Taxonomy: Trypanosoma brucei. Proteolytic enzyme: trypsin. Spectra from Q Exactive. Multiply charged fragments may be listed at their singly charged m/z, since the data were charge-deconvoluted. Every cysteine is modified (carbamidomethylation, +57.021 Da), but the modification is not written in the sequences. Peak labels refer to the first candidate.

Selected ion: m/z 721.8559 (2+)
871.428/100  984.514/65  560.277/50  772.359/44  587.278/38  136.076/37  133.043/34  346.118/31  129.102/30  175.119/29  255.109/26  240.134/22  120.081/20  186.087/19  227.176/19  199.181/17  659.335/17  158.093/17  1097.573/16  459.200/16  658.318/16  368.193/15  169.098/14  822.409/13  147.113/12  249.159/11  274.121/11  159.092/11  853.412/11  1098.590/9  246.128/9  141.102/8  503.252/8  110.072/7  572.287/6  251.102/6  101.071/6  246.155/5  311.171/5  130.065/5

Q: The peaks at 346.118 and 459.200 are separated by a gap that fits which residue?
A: Between the peaks lies a gap of 113.082, matching leucine or isoleucine (L/I), for which the residue mass is 113.084.

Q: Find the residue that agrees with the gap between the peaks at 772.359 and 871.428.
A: The residue matching the gap of 99.069 is valine (V), residue mass 99.068.

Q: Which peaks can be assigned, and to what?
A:
ion	m/z
y1	175.119
y5	587.278
y6	658.318
y7	772.359
y8	871.428
y9	984.514
b2	186.087
b3	346.118
b4	459.200
b5	572.287
y8-H2O	853.412
a2	158.093
int. AP-CO	141.102
int. AP	169.098
int. LI-CO	199.181
int. LI	227.176
int. CL-CO	246.128
int. CL	274.121
immonium C(cam)	133.043

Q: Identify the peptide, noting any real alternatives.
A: NACLIVNAPGEER (99%)

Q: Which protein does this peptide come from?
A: Uncharacterized protein (Tb05.26K5.80, Q57ZX9), residues 393 to 405.

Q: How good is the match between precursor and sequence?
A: The calculated value is m/z 721.8565, and the resulting error is -0.8 ppm.

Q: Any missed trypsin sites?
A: It has none.